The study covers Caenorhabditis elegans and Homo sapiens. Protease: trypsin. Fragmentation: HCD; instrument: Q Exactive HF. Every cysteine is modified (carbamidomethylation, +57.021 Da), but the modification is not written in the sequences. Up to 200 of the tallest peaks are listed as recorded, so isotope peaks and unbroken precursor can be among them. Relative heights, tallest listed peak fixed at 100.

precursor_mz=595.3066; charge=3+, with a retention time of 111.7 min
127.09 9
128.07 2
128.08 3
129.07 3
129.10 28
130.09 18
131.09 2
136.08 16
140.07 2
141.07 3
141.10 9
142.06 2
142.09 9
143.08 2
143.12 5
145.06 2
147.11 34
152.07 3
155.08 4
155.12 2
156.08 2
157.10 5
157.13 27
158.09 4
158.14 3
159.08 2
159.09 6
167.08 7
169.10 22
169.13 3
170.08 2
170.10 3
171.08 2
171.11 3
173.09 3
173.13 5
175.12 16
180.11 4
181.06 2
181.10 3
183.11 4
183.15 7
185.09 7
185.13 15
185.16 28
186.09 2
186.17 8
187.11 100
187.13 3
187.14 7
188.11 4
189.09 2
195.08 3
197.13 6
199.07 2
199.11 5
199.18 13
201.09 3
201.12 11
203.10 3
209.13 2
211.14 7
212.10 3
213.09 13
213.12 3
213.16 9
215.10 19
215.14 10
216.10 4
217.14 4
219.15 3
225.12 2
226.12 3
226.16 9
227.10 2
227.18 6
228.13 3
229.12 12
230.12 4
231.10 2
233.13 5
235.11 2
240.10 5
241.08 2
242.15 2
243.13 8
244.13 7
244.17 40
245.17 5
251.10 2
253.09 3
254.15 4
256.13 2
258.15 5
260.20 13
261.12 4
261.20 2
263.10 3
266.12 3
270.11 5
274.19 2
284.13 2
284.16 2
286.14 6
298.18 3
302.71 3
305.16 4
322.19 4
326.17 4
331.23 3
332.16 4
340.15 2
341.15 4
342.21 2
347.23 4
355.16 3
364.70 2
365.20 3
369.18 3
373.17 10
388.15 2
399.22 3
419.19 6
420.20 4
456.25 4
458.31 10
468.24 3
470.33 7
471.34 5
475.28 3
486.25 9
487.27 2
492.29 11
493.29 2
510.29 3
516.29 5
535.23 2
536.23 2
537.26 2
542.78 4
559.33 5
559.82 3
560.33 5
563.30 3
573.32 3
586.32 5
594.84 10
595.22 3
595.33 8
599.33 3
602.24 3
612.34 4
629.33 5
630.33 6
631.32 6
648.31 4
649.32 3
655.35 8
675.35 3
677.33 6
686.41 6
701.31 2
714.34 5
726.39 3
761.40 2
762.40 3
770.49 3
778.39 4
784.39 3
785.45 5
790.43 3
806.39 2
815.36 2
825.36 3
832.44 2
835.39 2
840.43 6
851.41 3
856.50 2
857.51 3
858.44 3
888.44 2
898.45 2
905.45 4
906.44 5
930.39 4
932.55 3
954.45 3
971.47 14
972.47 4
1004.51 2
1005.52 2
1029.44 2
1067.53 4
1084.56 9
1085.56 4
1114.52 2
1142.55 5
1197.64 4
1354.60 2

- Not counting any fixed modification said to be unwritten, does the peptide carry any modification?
  No modification to report.

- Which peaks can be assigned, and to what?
  129.10 -> y1-H2O | 130.09 -> y1-NH3 | 131.09 -> y1-NH3 isotope | 147.11 -> y1 | 187.11 -> a2 | 188.11 -> a2 isotope | 215.10 -> b2 | 226.12 -> int VSG-H2O | 244.13 -> int VSG | 260.20 -> y2 | 261.20 -> y2 isotope | 284.13 -> b3-H2O | 286.14 -> int GVE | 341.15 -> b4-H2O | 342.21 -> int VEL | 347.23 -> y3 | 373.17 -> int SGVE | 399.22 -> int GVEL | 475.28 -> y4 | 542.78 -> y9++ | 599.33 -> y10++ | 726.39 -> y6 | 840.43 -> y7 | 954.45 -> y8-NH3 | 971.47 -> y8 | 972.47 -> y8 isotope | 1067.53 -> y9-NH3 | 1084.56 -> y9 | 1085.56 -> y9 isotope | 1197.64 -> y10

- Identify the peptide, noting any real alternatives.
  DVSGVELLMNNHQSLK
Posterior probability: 99%
Another precursor seems to contribute: FDSDDVTVQFDGVNAR [z=3] - 175.12 -> y1 | 263.10 -> b2 | 516.29 -> y5 | 631.32 -> y6 | 778.39 -> y7 | 906.44 -> y8 | 1005.52 -> y9